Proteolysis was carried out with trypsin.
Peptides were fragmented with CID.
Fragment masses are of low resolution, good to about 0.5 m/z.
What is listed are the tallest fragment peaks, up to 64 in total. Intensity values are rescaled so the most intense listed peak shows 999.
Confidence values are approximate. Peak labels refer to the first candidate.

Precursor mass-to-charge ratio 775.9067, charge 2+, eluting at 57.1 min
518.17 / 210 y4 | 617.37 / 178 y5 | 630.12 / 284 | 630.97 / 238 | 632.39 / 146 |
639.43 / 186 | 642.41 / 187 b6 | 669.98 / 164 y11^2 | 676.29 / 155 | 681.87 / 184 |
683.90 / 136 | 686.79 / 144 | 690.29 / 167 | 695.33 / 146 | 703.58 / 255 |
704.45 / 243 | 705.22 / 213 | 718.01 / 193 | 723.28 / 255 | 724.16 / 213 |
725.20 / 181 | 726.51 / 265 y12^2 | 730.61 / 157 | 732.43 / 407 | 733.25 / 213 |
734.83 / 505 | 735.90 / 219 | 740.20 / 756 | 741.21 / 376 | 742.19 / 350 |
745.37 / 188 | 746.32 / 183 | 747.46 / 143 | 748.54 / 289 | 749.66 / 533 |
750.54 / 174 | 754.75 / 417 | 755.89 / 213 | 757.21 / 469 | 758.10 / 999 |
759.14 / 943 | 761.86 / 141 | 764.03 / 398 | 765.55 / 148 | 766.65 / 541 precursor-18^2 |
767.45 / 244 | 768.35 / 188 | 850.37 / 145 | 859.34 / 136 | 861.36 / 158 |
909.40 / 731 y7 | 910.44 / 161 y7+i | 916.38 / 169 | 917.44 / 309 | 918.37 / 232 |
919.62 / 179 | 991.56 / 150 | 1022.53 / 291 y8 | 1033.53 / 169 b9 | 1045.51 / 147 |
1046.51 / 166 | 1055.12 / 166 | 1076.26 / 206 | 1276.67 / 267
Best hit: VLQSTIYEVDLDR
ID confidence: very strong
Elemental formula: C68H111N17O24
Bonds covered: 6 of 12
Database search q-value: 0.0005
Order taken from the database: Q3-T5, Y7-E8, D10-R13